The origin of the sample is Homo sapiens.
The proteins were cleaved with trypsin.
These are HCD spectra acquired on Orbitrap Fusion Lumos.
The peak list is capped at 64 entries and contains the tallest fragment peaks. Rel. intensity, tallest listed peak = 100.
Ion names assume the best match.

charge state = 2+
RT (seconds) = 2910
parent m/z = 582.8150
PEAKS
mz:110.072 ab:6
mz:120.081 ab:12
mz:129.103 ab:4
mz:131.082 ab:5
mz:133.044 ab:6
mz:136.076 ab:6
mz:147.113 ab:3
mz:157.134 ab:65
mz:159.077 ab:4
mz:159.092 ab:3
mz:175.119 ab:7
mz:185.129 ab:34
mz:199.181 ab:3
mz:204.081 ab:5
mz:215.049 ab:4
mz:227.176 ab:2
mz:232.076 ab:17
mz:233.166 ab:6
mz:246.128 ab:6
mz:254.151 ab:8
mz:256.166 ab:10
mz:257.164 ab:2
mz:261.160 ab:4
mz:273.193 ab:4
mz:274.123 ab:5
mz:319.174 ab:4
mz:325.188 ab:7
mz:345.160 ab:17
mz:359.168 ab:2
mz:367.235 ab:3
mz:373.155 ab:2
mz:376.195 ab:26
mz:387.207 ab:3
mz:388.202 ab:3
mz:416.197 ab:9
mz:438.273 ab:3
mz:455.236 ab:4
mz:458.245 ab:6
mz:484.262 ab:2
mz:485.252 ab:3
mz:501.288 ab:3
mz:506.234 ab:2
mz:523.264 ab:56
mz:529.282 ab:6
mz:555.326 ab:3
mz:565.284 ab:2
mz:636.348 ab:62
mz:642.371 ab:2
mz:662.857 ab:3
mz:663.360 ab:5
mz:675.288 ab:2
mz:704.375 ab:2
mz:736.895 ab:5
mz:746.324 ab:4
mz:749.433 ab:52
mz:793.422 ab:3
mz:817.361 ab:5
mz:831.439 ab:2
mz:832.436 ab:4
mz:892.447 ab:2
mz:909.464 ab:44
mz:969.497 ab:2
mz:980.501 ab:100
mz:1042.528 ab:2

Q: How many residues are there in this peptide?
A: The peptide is 11 residues long.

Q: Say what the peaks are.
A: y1 +R (175.119); y3 +GS (319.174); y4 +G (376.195); y5 +F (523.264); y6 +L (636.348); y7 +L (749.433); y8 +C(+57.02) (909.464); y8++ (455.236); y9 +A (980.501); b2 +AI (185.129); b3 +A (256.166); b4 +C(+57.02) (416.197); b5 +L (529.282); b6 +L (642.371); y4-NH3 (359.168); y5-NH3 (506.234); a2 (157.134); a4 (388.202); a5 (501.288); int(LL-CO) (199.181); int(AC(+57.02)-CO) (204.081); int(LL) (227.176); int(AC(+57.02)) (232.076); int(LF-CO) (233.166); int(C(+57.02)L-CO) (246.128); int(LF) (261.160); int(C(+57.02)L) (274.123); int(IAC(+57.02)) (345.160); int(C(+57.02)LL) (387.207); int(IAC(+57.02)L) (458.245); immonium F (120.081); immonium C(cam) (133.044)

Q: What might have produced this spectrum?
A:
1. AIAC(+57.02)LLFGGSR (confidence 99%)

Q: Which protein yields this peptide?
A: DNA replication licensing factor MCM5 (MCM5, P33992), residues 352 to 362.

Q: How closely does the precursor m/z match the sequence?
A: Theoretical m/z 582.8133; mass error +2.9 ppm.

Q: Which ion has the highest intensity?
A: m/z 980.501 = y9; the last 9 residues (ACLLFGGSR), charge 1+.

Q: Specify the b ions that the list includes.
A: b2, b3, b4, b5 and b6.